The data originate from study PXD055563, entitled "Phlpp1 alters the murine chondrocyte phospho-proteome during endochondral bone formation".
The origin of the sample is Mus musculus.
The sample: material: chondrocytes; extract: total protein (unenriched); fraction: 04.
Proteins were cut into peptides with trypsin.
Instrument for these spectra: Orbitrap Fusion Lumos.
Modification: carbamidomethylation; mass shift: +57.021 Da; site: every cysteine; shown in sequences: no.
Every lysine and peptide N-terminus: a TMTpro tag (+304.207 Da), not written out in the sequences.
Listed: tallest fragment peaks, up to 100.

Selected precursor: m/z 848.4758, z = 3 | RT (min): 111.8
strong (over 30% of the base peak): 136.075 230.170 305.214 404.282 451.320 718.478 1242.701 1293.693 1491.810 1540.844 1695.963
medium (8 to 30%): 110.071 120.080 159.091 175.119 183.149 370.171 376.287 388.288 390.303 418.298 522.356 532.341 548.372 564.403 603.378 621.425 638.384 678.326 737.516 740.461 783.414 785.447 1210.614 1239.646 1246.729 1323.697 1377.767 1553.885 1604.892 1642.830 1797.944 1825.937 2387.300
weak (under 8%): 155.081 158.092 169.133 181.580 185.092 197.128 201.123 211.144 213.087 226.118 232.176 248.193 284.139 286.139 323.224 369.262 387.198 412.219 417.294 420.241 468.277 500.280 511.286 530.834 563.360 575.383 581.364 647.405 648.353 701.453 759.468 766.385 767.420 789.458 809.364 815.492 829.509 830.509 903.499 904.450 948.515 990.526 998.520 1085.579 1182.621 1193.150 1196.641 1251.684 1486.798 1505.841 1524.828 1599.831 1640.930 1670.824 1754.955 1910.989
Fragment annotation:
* 451.32 = y1
* 305.21 = cleaved tag
* 718.48 = y4
* 1242.70 = y8
* 136.08 = Imm-Y
* 418.30 = b1
* 1797.94 = a13
* 1825.94 = b13
* 1553.89 = y11
* 603.38 = b3
* 532.34 = b2
* 621.43 = y3
* 390.30 = a1
* 564.40 = y2
* 159.09 = Imm-W
* 990.53 = b6
* 789.46 = b4
* 903.50 = b5
* 575.38 = a3
* 286.14 = int SPT
* 1640.93 = y12
* 701.45 = y4-NH3
* 1754.96 = y13
Best candidate: INAWNSPTLPIYEPGLK with a sodium ion in place of a proton (+21.982 Da); the site is not settled 90%
Protein: UDP-glucose 6-dehydrogenase (Ugdh, O70475)
Measured neutral mass: 2542.406 Da